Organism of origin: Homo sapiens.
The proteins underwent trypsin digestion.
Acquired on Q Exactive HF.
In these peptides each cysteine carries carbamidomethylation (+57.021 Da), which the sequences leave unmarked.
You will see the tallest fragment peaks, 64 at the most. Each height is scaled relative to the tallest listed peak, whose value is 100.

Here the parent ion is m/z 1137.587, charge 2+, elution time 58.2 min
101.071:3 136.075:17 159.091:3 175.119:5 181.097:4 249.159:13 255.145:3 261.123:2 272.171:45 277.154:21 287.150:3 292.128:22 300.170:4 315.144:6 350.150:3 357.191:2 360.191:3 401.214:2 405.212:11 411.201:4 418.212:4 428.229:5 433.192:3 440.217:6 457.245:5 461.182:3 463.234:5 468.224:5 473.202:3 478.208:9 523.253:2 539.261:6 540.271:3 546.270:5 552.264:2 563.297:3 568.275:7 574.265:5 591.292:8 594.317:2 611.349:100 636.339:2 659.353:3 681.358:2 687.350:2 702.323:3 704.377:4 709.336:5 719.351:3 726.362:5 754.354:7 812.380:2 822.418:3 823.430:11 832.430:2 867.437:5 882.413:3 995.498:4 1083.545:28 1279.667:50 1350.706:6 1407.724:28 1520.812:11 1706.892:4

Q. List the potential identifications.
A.
1. YLYQWLGAPVPYPDPLEPR, confident, 99%

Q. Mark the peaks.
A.
mz,ion
101.071,Q immonium
136.075,Y immonium
159.091,W immonium
175.119,y1
249.159,a2
255.145,y2-NH3
261.123,internal PY
272.171,y2
277.154,b2
287.150,internal QW-CO
292.128,internal YQ
300.170,internal WL
315.144,internal QW
357.191,internal WLG
360.191,internal VPY
401.214,y3
405.212,internal LYQ
428.229,internal QWL
440.217,b3
457.245,internal PVPY
473.202,internal PYPD
478.208,internal YQW
552.264,internal PDPLE
568.275,b4
591.292,internal LYQW
611.349,y5
726.362,a5
754.354,b5
823.430,y7
867.437,b6
995.498,b8
1083.545,y9
1279.667,y11
1350.706,y12
1407.724,y13
1520.812,y14
1706.892,y15

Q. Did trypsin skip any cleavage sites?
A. The peptide contains none.

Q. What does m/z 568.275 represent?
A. The peak at m/z 568.275 belongs to b4, i.e. the first 4 residues (YLYQ), charge 1+.